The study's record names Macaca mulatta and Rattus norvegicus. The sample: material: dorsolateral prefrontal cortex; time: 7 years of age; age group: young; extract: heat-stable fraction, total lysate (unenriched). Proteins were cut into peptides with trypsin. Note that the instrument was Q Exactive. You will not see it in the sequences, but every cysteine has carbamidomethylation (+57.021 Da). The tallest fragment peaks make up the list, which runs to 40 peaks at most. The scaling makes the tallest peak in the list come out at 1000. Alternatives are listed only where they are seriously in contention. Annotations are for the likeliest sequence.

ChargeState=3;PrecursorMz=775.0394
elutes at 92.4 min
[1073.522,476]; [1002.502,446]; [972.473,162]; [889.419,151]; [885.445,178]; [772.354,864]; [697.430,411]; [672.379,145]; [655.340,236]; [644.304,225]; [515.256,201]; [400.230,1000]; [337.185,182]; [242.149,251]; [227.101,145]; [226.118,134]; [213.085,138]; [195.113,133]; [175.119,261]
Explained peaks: 175.119 [y1 +R], 400.230 [y3 +PQ], 515.256 [y4 +D], 644.304 [y5 +E], 772.354 [y6 +Q], 885.445 [y7 +I], 972.473 [y8 +S], 1073.522 [y9 +T], 655.340 [b7-H2O], 213.085 [internal DP], 226.118 [internal PQ], 227.101 [internal PE], 242.149 [internal IQ]
Sequences that fit:
- SGQSLTVPESTYTSIQEDPQR, probable
PTMs: none
Formula: C97H155N27O39
Monoisotopic mass: 2322.0975 Da
Error: -0.5 ppm
Explained intensity: 74%
Bond coverage: 8 of 20
Neutral mass: 2322.096 Da
Order not fixed by the main ion series: S1-Y12, P19-Q20